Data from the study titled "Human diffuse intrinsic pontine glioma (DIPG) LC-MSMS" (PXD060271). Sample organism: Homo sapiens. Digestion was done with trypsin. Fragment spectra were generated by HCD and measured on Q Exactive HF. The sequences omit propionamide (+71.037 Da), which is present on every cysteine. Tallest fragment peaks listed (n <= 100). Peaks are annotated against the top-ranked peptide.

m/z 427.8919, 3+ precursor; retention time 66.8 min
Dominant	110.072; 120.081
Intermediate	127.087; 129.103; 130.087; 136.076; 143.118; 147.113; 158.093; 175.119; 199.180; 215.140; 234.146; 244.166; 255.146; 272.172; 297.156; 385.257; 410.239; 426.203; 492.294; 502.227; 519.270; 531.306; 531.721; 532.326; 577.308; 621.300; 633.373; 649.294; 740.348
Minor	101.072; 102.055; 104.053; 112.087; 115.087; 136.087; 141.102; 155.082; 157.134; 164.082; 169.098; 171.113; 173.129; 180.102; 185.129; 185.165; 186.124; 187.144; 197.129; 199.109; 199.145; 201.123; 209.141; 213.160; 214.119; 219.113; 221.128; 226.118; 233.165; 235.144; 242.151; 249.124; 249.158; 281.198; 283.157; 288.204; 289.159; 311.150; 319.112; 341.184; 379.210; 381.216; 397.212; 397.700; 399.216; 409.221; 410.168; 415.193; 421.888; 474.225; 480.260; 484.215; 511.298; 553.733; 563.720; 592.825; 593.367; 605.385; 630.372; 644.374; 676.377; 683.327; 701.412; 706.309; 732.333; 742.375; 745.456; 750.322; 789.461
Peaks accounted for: 120.08 is imm F; 272.17 is y2; 532.33 is y4; 175.12 is y1; 502.23 is b4; 385.26 is y3; 649.29 is b5; 633.37 is y5; 621.30 is a5; 158.09 is y1-NH3; 255.15 is y2-NH3; 484.22 is b4-H2O; 415.19 is b3; 732.33 is b6-H2O; 102.06 is imm E; 112.09 is imm R-NH3; 421.89 is p-H2O+++
Peptide candidates:
#1 REESFTFIPR (99%)
Molecular formula: C58H88N16O17; Precursor error: +2.0 ppm; Explained intensity: 32%; Bonds covered: 7 of 9; Source protein: Guanylate cyclase soluble subunit alpha-2 (GUCY1A2, P33402); Residues: 668-677; Organism: Homo sapiens